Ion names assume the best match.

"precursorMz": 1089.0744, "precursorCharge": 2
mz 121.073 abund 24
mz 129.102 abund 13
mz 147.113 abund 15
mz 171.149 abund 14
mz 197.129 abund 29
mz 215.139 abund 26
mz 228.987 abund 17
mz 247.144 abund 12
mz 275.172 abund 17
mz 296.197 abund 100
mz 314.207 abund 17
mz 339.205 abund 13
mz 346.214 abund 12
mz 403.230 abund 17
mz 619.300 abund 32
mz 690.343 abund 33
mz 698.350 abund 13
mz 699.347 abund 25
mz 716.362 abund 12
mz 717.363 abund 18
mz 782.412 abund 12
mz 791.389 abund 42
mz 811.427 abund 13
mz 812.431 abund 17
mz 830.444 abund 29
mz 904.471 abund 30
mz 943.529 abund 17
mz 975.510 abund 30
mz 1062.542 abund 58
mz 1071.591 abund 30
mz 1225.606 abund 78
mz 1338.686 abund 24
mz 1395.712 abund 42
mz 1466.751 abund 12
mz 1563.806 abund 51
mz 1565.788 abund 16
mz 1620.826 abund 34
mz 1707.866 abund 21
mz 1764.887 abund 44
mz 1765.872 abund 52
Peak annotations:
y1 147.113
y3 275.172
y4 403.230
y6 619.300
y7 690.343
y8 791.389
y9 904.471
y10 975.510
y11 1062.542
y12 1225.606
y13 1338.686
y14 1395.712
y15 1466.751
y16 1563.806
y17 1620.826
y18 1707.866
y19 1764.887
b2 215.139
b3 314.207
y1-H2O 129.102
b2-H2O 197.129
b3-H2O 296.197
PAGL internal 339.205
Match: LTVVGSGPAGLYSALTASEQGAK
Assignment confidence: 0.99
Formula: C95H157N25O33
Bonds covered: 19 of 22
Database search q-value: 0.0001

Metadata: Sample details: organism: Metallosphaera javensis; material: whole cells; treatment: none (host monoculture). The proteins were cleaved with trypsin. For these measurements the instrument was Orbitrap Exploris 480 and fragmentation was done by HCD.